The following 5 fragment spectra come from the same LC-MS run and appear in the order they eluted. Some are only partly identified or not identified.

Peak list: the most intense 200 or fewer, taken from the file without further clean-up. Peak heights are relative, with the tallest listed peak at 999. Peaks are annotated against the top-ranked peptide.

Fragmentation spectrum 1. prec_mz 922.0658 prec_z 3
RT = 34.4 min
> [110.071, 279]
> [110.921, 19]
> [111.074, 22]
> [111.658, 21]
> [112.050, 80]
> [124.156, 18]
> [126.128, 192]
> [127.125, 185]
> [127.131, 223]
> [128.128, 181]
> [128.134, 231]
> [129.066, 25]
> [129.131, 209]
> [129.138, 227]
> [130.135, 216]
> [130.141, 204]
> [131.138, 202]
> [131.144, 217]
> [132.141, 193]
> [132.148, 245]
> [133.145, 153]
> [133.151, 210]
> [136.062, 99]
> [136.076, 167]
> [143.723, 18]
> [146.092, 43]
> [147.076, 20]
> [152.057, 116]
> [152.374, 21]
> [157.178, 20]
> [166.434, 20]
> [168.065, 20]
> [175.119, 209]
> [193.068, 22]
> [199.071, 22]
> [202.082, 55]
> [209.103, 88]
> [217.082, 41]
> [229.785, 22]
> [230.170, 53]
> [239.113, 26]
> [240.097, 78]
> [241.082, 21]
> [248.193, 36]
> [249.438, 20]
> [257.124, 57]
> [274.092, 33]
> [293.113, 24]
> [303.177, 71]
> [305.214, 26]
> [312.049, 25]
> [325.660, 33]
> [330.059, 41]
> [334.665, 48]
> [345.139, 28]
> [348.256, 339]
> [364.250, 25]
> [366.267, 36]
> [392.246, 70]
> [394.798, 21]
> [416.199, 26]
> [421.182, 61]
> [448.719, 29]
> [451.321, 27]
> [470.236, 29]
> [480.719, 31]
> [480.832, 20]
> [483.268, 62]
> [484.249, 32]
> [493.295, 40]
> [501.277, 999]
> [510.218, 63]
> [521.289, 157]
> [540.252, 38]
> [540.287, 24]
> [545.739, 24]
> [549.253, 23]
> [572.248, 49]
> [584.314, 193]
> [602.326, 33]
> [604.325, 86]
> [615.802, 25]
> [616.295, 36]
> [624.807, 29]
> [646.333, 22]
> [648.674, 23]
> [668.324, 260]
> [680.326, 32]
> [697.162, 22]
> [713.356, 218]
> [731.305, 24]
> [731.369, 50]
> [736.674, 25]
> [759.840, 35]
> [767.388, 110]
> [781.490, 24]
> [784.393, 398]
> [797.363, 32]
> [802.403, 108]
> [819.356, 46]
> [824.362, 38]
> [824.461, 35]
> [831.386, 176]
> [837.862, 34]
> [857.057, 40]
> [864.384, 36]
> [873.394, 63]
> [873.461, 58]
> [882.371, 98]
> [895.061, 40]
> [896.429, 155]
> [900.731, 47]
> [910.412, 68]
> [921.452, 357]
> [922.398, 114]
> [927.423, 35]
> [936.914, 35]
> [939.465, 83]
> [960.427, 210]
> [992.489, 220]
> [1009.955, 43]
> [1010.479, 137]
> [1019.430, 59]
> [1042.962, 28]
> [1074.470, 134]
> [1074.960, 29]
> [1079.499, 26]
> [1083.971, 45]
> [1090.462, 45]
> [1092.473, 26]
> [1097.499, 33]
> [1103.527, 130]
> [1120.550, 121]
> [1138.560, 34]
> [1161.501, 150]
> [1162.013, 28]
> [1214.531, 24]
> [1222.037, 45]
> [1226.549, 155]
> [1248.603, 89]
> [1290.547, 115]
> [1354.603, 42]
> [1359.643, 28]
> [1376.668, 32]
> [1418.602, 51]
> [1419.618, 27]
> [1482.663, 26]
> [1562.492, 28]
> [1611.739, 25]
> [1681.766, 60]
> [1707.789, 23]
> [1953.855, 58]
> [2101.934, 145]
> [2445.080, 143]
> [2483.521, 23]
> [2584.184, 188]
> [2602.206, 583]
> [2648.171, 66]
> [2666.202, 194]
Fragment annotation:
  501.277 y(4)
  784.393 y(7)-H3PO4
  110.071 imm(H)
  668.324 b(3)
  132.148 reporter
  128.134 reporter
  129.138 reporter
  127.131 reporter
  992.489 y(9)-H3PO4
  713.356 y(6)-H3PO4
  131.144 reporter
  130.135 reporter
  960.427 b(5)
  133.151 reporter
  129.131 reporter
  175.119 y(1)
  130.141 reporter
  131.138 reporter
  132.141 reporter
  584.314 y(5)-H3PO4
  126.128 reporter
  127.125 reporter
  128.128 reporter
  831.386 b(4)
  136.076 imm(Y)
  521.289 b(2)
  1226.549 b(8)-CH4SO
  896.429 b(5)-CH4SO
  133.145 reporter
  1161.501 b(7)
  1010.479 b(6)-CH4SO
  1074.470 b(6)
  1120.550 y(10)-H3PO4
  1290.547 b(8)
  767.388 b(4)-CH4SO
  882.371 y(7)
  1248.603 y(11)-H3PO4
  209.103 int AH
  604.325 b(3)-CH4SO
  303.177 y(2)
  392.246 b(1)
  510.218 y(8)^2+
  483.268 y(4)-H2O
  1681.766 b(12)-CH4SO
  1019.430 y(8)
  1953.855 b(14)
  257.124 int QQ
  202.082 int NS
  1418.602 b(9)
  900.731 p-CH4SO^3+
  1090.462 y(9)
  1354.603 b(9)-CH4SO
  217.082 int SE
  493.295 a(2)
  1097.499 b(7)-CH4SO
  484.249 y(4)-NH3
  1376.668 y(12)-H3PO4
  624.807 y(11)-H3PO4^2+
  345.139 int SEQ
  1419.618 b(9) isotope
  305.214 tag ion
  1482.663 b(10)-CH4SO
  364.250 a(1)
  293.113 int YE
  545.739 y(9)^2+
  199.071 int SE-H2O
  111.074 imm(H) isotope
Peptide candidates: {"[+304.2071]-SEM[+15.9949]YENSEQQQAHAET[+79.9663]PTQR": "secure"}
PTMs: a TMTpro tag on the N-terminus, oxidation on M3 and phosphorylation on T16
Precursor mass error: -0.4 ppm
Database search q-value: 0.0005
Species: Rattus norvegicus

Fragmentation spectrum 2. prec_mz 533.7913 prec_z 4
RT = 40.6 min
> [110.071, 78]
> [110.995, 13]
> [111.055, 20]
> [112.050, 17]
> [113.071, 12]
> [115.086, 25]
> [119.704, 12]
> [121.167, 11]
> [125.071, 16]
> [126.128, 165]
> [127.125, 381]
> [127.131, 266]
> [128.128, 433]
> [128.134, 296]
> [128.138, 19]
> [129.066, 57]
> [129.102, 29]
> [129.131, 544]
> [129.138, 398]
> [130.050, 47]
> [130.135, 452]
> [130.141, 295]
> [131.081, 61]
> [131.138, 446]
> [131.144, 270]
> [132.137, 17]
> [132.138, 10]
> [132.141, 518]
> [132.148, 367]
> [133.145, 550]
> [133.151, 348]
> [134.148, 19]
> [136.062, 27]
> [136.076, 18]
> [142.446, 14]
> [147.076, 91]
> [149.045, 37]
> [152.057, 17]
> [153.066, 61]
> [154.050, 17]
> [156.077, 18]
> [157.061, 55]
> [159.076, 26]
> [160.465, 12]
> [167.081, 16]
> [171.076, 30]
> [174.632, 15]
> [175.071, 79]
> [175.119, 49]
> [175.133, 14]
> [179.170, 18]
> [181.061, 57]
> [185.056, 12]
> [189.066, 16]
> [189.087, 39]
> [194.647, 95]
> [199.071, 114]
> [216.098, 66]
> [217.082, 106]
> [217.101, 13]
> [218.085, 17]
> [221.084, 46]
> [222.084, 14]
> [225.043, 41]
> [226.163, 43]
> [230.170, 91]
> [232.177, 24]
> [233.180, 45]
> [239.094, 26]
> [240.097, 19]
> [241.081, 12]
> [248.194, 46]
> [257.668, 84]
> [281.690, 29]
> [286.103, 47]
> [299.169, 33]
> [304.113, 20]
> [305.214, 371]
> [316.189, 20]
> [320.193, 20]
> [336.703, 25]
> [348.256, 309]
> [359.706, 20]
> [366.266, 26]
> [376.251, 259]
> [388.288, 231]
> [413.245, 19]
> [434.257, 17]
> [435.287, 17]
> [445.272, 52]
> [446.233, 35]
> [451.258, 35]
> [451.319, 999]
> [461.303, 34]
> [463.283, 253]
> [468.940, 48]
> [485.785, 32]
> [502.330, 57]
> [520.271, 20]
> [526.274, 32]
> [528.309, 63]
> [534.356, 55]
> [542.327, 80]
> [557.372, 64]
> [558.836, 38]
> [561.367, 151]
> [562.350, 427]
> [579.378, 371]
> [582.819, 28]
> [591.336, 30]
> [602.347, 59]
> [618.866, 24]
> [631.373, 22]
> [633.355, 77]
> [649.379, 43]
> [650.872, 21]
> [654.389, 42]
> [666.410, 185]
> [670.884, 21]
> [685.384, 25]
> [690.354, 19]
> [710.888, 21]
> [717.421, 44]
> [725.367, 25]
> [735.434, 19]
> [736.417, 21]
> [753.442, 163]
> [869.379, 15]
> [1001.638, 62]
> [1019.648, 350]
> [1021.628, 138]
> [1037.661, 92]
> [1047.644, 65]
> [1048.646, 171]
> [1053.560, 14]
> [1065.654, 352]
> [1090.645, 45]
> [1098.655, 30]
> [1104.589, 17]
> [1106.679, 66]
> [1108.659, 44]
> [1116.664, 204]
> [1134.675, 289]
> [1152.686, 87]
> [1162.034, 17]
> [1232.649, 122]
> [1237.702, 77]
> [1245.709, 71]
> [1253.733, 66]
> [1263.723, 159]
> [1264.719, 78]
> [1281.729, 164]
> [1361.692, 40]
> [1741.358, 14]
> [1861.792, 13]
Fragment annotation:
  451.319 y(1)
  133.145 reporter
  129.131 reporter
  132.141 reporter
  130.135 reporter
  131.138 reporter
  128.128 reporter
  562.350 y(2)-NH3
  129.138 reporter
  127.125 reporter
  579.378 y(2)
  305.214 tag ion
  132.148 reporter
  1065.654 b(5)-H3PO4
  133.151 reporter
  348.256 a(1)
  128.134 reporter
  130.141 reporter
  131.144 reporter
  127.131 reporter
  376.251 b(1)
  463.283 b(2)
  666.410 y(3)
  126.128 reporter
  1281.729 b(7)-H3PO4
  753.442 y(4)
  561.367 y(2)-H2O
  1232.649 b(6)-H2O
  199.071 int SE-H2O
  217.082 int SE
  147.076 int SS-CO
  1152.686 b(6)-H3PO4
  175.071 int SS
  633.355 b(4)-H3PO4
  216.098 int SQ
  157.061 int SS-H2O
  445.272 b(2)-H2O
  286.103 int SES-H2O
  226.163 y(1)^2+
  649.379 y(3)-NH3
  1361.692 b(7)-H2O
  189.087 int ST
  171.076 int ST-H2O
  736.417 y(4)-NH3
  304.113 int SES
  128.138 reporter
  690.354 b(7)^2+
  134.148 reporter
  735.434 y(4)-H2O
  435.287 a(2)
  132.137 reporter
  218.085 int SE isotope
  217.101 int SQ isotope
  132.138 reporter
Peptide candidates: {"[+304.2071]-ASTS[+79.9663]K[+304.2071]SESSQK[+304.2071]": "favoured", "[+304.2071]-AST[+79.9663]SK[+304.2071]SESSQK[+304.2071]": "outside chance", "[+304.2071]-ASTSK[+304.2071]S[+79.9663]ESSQK[+304.2071]": "outside chance"}
Too few site-determining ions to place the modification firmly.

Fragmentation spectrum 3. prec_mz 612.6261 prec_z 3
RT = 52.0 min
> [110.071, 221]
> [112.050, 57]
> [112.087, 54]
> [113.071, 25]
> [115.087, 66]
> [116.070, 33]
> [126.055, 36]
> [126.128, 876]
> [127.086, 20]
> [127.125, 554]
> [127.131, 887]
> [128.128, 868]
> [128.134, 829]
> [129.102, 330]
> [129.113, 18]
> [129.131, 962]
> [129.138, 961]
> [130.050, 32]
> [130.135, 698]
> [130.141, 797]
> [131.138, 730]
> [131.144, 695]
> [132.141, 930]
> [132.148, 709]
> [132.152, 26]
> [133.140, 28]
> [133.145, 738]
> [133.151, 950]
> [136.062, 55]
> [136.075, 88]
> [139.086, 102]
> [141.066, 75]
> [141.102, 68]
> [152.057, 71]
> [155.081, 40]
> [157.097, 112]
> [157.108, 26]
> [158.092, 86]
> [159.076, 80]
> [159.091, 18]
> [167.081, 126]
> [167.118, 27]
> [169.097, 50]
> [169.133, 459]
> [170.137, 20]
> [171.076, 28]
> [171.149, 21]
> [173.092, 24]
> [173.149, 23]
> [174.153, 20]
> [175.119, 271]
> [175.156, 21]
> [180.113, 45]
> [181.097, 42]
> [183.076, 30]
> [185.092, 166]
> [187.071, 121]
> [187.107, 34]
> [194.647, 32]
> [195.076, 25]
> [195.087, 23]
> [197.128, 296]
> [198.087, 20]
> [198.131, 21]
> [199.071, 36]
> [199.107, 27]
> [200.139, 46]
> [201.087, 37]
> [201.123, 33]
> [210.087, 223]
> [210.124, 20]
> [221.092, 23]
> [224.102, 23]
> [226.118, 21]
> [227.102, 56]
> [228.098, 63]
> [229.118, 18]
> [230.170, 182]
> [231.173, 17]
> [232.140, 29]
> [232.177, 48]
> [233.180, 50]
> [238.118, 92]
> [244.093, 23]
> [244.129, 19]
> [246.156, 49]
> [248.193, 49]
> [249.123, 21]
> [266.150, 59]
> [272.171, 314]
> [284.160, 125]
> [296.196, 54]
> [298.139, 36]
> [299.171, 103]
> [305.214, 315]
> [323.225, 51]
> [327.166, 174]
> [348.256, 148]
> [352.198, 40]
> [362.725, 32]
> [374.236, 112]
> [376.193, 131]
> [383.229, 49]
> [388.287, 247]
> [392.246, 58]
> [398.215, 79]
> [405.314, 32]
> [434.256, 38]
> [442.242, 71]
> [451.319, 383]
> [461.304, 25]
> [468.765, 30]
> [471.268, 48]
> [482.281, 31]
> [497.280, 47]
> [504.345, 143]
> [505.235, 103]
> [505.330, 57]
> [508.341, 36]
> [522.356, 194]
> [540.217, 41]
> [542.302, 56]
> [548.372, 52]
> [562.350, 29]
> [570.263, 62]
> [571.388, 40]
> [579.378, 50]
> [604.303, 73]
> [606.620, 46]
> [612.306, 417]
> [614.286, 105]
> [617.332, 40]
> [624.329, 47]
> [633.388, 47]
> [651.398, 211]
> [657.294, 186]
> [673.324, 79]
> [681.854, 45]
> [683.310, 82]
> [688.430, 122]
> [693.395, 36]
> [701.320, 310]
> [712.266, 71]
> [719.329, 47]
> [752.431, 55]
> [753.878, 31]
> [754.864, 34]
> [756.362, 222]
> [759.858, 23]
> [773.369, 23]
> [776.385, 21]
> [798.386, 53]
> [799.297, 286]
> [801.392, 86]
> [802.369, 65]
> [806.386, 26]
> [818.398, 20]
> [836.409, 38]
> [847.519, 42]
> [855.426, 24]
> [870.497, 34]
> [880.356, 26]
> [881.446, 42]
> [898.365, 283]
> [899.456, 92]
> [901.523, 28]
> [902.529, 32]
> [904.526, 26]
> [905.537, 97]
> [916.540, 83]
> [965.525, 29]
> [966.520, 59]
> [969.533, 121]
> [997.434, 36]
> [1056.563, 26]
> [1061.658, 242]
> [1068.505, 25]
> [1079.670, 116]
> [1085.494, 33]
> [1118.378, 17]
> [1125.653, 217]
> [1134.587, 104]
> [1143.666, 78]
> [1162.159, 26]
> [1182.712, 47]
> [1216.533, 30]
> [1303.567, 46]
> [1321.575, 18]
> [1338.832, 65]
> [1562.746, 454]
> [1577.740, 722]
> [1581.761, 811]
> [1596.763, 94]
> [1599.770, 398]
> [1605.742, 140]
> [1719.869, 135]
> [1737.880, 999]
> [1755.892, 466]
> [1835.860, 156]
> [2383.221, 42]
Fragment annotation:
  129.131 reporter
  129.138 reporter
  133.151 reporter
  132.141 reporter
  127.131 reporter
  126.128 reporter
  128.128 reporter
  128.134 reporter
  130.141 reporter
  133.145 reporter
  131.138 reporter
  132.148 reporter
  130.135 reporter
  131.144 reporter
  127.125 reporter
  305.214 tag ion
  175.119 y(1)
  1835.860 p
  376.193 y(4)
  1134.587 b(8)-H3PO4
  505.235 y(5)
  158.092 y(1)-NH3
  673.324 y(7)-H3PO4
  604.303 y(6)
  802.369 y(8)-H3PO4
  505.330 b(2)
  112.087 imm(R-NH3)
  606.620 p-H2O^3+
  681.854 b(10)-H3PO4^2+
  617.332 b(9)-H3PO4^2+
  693.395 b(4)
  753.878 b(12)-H3PO4^2+
  468.765 b(6)^2+
  232.140 y(2)
  133.140 reporter
  157.108 y(1)-H2O
  132.152 reporter
  129.113 imm(R)
Peptide candidates: {"[+304.2071]-LSMGSRES[+79.9663]VEGSGR": "favoured", "[+304.2071]-LSMGS[+79.9663]RESVEGSGR": "outside chance"}
Too few site-determining ions to place the modification firmly.
Species: Rattus norvegicus

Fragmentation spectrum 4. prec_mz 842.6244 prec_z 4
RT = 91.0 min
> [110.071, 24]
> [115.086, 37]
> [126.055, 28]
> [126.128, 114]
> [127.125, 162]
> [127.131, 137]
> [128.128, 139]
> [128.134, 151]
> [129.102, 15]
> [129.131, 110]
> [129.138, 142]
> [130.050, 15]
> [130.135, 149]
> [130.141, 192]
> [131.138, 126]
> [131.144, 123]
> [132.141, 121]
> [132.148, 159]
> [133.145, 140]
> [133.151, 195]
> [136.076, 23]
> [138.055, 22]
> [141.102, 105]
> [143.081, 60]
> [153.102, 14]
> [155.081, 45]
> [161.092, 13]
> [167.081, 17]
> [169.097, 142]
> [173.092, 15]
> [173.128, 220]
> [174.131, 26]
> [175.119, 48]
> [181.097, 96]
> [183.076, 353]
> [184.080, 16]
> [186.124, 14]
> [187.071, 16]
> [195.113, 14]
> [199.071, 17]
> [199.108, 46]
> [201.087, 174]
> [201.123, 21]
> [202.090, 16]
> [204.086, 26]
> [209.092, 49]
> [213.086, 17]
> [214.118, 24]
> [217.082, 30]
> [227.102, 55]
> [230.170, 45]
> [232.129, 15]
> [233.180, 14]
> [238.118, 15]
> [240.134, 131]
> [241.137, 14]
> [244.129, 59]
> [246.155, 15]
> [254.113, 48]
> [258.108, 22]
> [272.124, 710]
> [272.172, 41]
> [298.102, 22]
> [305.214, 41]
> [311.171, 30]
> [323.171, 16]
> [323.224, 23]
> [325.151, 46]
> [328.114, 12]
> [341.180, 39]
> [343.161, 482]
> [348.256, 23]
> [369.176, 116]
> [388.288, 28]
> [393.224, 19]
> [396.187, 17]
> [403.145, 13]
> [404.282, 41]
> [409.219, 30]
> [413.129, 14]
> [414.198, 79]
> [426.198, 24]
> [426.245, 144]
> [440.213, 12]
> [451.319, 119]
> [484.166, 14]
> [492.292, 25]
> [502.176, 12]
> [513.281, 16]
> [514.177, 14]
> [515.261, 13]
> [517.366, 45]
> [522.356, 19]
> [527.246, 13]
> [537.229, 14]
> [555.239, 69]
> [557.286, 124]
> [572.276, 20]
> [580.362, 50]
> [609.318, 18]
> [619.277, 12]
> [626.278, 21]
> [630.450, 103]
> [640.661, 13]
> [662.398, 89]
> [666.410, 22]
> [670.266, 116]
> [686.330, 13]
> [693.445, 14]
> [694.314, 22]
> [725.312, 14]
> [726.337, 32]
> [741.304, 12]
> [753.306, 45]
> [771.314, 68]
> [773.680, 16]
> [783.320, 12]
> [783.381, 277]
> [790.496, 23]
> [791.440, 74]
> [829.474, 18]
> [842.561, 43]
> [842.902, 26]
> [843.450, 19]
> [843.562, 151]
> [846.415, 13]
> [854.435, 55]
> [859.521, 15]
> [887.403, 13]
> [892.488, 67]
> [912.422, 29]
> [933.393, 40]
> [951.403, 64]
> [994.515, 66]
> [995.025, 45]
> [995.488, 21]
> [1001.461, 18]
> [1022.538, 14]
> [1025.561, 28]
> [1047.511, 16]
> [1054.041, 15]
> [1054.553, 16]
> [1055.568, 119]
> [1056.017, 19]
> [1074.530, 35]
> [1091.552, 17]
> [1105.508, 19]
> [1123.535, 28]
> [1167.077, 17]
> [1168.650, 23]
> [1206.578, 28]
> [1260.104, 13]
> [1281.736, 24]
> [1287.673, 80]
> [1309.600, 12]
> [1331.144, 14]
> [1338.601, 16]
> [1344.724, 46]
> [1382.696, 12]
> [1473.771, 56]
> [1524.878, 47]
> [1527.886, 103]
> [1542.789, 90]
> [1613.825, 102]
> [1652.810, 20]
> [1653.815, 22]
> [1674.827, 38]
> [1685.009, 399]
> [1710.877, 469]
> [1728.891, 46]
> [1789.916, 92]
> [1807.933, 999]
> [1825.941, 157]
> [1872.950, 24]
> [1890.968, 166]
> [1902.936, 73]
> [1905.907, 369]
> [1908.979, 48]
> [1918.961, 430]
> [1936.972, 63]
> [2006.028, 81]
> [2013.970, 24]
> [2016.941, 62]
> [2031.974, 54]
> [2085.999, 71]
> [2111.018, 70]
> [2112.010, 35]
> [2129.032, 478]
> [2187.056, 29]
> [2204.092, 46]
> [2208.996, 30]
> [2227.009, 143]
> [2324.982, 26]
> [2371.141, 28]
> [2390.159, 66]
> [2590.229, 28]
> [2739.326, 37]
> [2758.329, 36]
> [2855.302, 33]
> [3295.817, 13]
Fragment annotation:
  1807.933 y(14)-H3PO4
  272.124 b(3)
  343.161 b(4)
  1710.877 y(13)-H3PO4
  1905.907 y(14)
  183.076 b(2)-H2O
  783.381 y(7)
  133.151 reporter
  130.141 reporter
  201.087 b(2)
  127.125 reporter
  132.148 reporter
  128.134 reporter
  130.135 reporter
  426.245 y(4)
  169.097 int AP
  129.138 reporter
  133.145 reporter
  128.128 reporter
  127.131 reporter
  240.134 int AAP
  131.138 reporter
  557.286 y(5)
  131.144 reporter
  132.141 reporter
  369.176 int PAAE
  126.128 reporter
  129.131 reporter
  141.102 int AP-CO
  1613.825 y(12)-H3PO4
  181.097 int PT-H2O
  1542.789 y(11)-H3PO4
  2006.028 y(16)-H3PO4
  414.198 b(5)
  2085.999 y(16)-H2O
  555.239 int PAAEGE
  143.081 int AA
  244.129 a(3)
  1473.771 y(10)
  227.102 int EP
  209.092 int EP-H2O
  175.119 y(1)
  1908.979 y(15)-H3PO4
  254.113 b(3)-H2O
  1344.724 y(9)
  199.108 int PT
  325.151 b(4)-H2O
  155.081 int PG
  272.172 y(2)
  305.214 tag ion
  115.086 int AA-CO
  409.219 y(4)-NH3
  311.171 int AAAP
  2187.056 y(17)-H3PO4
  912.422 y(8)
  214.118 int AAA
  426.198 int PAAEG
  258.108 int AEG
  396.187 b(5)-H2O
  202.090 b(2) isotope
  184.080 b(2)-H2O isotope
  187.071 int EG
  173.092 a(2)
  195.113 int PP
  241.137 int AAP isotope
  686.330 y(6)
Peptide candidates: {"[+42.0106]-SAAAAPAAEGEDT[+79.9663]PTPPAS[+79.9663]EK[+304.2071]EPEMPGPR": "probable"}
PTMs: acetylation on the N-terminus, phosphorylation on T13, phosphorylation on S19 and a TMTpro tag on K21
Precursor mass error: -0.1 ppm
Species: Rattus norvegicus

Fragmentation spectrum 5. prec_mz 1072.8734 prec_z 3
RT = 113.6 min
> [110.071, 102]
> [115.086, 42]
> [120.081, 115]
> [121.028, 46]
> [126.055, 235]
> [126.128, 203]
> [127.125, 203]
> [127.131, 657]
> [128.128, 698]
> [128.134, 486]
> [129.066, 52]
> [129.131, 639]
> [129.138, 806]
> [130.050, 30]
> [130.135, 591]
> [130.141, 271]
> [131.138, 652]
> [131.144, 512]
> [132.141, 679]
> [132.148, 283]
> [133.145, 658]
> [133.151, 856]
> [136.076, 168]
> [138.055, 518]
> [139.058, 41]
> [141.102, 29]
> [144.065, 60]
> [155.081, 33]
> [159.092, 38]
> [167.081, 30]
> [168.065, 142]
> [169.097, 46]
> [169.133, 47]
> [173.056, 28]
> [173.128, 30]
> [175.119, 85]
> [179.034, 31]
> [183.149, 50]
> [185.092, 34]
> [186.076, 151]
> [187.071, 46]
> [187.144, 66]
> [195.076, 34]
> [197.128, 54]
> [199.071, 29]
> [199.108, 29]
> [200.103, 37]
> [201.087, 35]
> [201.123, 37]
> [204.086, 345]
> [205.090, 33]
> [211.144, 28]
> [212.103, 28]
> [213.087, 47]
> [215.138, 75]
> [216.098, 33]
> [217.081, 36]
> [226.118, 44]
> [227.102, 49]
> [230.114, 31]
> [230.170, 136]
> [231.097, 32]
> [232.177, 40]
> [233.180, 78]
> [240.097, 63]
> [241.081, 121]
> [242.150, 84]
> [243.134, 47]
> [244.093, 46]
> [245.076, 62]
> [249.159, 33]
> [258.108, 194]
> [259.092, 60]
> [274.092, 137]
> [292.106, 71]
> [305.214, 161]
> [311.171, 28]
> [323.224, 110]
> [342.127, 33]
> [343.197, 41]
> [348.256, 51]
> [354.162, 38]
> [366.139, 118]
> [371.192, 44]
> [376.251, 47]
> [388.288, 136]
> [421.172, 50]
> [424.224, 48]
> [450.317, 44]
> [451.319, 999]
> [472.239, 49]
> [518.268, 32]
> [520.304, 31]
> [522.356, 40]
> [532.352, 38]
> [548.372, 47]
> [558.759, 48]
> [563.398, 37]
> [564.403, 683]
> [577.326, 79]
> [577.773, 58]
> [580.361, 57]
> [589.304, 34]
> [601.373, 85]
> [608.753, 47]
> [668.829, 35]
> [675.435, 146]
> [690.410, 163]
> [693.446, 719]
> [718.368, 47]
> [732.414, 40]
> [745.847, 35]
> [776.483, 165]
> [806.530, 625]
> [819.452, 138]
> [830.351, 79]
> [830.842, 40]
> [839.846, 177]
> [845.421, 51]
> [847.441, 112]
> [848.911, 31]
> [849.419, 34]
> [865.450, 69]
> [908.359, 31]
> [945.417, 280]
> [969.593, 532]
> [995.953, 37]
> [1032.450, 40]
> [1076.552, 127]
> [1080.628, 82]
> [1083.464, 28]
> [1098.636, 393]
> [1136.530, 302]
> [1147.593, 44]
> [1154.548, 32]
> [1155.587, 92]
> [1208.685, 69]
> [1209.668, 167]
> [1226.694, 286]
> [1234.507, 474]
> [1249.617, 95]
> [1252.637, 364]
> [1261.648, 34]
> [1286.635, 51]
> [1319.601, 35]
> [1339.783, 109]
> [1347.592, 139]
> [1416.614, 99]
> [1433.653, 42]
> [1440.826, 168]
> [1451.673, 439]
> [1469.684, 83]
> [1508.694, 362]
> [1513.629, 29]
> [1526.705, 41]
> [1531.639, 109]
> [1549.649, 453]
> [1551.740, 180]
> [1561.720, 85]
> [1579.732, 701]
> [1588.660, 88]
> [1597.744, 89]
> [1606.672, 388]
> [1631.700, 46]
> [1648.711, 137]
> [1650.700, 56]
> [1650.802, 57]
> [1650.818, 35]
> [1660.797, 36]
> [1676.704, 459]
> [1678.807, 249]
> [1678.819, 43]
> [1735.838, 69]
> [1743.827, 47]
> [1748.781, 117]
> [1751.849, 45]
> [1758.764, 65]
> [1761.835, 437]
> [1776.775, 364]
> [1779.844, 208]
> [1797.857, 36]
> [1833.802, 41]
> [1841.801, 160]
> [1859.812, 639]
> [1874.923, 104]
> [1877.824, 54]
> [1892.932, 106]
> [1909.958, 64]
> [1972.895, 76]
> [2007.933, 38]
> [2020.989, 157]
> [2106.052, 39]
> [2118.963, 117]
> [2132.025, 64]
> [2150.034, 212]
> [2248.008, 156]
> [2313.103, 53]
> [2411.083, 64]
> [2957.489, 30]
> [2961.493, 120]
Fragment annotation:
  451.319 y(1)
  133.151 reporter
  129.138 reporter
  693.446 y(3)
  1579.732 b(13)-H3PO4
  128.128 reporter
  564.403 y(2)
  132.141 reporter
  133.145 reporter
  127.131 reporter
  131.138 reporter
  1859.812 b(15)-H2O
  129.131 reporter
  806.530 y(4)
  130.135 reporter
  969.593 y(5)
  131.144 reporter
  128.134 reporter
  1234.507 b(8)
  1549.649 b(11)
  1451.673 b(11)-H3PO4
  1098.636 y(6)
  1606.672 b(12)
  1776.775 b(14)
  1508.694 b(12)-H3PO4
  1136.530 b(8)-H3PO4
  1226.694 y(7)
  132.148 reporter
  130.141 reporter
  1678.807 b(14)-H3PO4
  2150.034 b(18)-H3PO4
  1779.844 b(15)-H3PO4
  126.128 reporter
  127.125 reporter
  258.108 int QE
  136.076 imm(Y)
  1440.826 y(9)
  1209.668 y(7)-NH3
  305.214 tag ion
  2020.989 b(17)-H3PO4
  2248.008 b(18)
  675.435 y(3)-H2O
  1347.592 b(9)
  1748.781 a(14)
  2118.963 b(17)
  847.441 b(5)-H2O
  1531.639 b(11)-H2O
  1339.783 y(8)
  1892.932 b(16)-H3PO4
  1416.614 b(10)-H2O
  1249.617 b(9)-H3PO4
  1588.660 b(12)-H2O
  601.373 b(3)-H2O
  242.150 int LQ
  1080.628 y(6)-H2O
  830.351 b(13)-H2O^2+
  1972.895 b(16)-H2O
  215.138 int TL
  865.450 b(5)
  1208.685 y(7)-H2O
  187.144 int TL-CO
  1758.764 b(14)-H2O
  2411.083 b(19)
  240.097 int QE-H2O
  1877.824 b(15)
  197.128 int TL-H2O
  2313.103 b(19)-H3PO4
  129.066 int GA
  348.256 a(1)
  421.172 int QEY
  472.239 int TLQE
  424.224 b(5)-H2O^2+
  608.753 b(8)-H2O^2+
  243.134 int LE
  376.251 b(1)
  244.093 int DGA
  371.192 int LQE
  343.197 int TLQ
  830.842 b(13)-NH3^2+
  732.414 b(4)-H2O
  1032.450 b(6)
  532.352 b(2)
  995.953 b(16)^2+
  201.123 int LS
  1319.601 a(9)
  668.829 b(10)-H3PO4^2+
  230.114 int QE-CO
  173.128 int LS-CO
  173.056 int DG
Peptide candidates: {"[+304.2071]-ARSMDS[+79.9663]SDLSDGAVTLQEYLELK[+304.2071]": "uncertain", "[+304.2071]-ARS[+79.9663]MDSSDLSDGAVTLQEYLELK[+304.2071]": "uncertain", "[+304.2071]-ARSMDSS[+79.9663]DLSDGAVTLQEYLELK[+304.2071]": "outside chance"}
Too few site-determining ions to place the modification firmly.
Species: Rattus norvegicus

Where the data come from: Sampled organism(s): Rattus norvegicus. Sample details: material: hippocampus; time: aged (70 weeks old at start); extract: phosphopeptide enrichment; tmt mix: ethanol gavage and water gavage rats; fraction: 11. Proteolysis was carried out with trypsin. Tandem mass spectra were obtained on Q Exactive HF.